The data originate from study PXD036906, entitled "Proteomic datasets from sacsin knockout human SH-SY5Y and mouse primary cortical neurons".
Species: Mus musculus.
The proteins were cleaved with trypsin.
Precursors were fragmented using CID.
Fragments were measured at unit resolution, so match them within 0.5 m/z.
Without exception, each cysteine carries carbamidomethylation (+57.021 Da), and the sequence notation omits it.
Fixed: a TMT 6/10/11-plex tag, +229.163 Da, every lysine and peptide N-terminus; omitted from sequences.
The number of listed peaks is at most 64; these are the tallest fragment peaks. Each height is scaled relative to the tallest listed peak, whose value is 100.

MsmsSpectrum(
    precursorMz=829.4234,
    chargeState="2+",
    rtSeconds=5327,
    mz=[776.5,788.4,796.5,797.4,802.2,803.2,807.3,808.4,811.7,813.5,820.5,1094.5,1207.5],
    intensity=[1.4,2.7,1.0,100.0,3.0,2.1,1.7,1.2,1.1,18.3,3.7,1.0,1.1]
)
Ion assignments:
  1094.5 b10
  820.5 parent-H2O 2+
Peptide matches:
1. GGTGSGFTSLLM(ox)ER (60%)
2. other (40%)
Neutral mass: 1656.832 Da